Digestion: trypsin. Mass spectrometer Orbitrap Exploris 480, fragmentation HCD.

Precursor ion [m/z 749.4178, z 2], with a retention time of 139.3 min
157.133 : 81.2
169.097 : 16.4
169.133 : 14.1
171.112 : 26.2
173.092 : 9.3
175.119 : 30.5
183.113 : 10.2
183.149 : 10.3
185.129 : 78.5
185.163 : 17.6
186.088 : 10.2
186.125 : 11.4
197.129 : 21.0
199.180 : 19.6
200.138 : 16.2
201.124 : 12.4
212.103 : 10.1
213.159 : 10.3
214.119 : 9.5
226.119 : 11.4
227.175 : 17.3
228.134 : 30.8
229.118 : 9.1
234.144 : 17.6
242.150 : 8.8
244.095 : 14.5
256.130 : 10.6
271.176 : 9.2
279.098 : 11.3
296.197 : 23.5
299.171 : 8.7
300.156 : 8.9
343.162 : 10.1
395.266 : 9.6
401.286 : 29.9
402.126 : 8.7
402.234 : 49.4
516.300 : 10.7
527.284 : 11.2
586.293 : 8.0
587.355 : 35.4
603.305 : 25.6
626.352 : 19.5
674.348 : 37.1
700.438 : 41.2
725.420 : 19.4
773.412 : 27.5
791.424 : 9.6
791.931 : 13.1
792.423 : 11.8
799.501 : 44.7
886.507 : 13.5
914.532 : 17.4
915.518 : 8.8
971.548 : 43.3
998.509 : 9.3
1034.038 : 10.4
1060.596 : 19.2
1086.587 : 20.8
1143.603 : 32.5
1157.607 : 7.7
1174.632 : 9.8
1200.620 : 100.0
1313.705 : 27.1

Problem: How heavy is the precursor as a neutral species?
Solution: Multiplying (m/z − 1.00728) by 2 gives a neutral mass of 1496.821 Da.

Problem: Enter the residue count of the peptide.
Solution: 15 amino acid residues.

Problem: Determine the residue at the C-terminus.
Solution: R, that is, arginine.

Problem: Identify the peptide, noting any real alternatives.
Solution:
1. ALLGGDGDVIADILR (prob. 0.99)

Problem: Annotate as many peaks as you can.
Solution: 157.13: a2, 171.11: internal-LG, 175.12: y1, 185.13: b2, 199.18: internal-LL-CO, 201.12: internal-DI-CO, 213.16: internal-VI, 227.18: internal-LL, 228.13: internal-LGG, 229.12: internal-DI, 271.18: y2-NH3, 300.16: internal-IAD, 343.16: internal-LGGD, 401.29: y3, 527.28: b6, 587.36: y5, 700.44: y6, 799.50: y7, 914.53: y8, 971.55: y9, 1086.59: y10, 1143.60: y11, 1200.62: y12, 1313.71: y13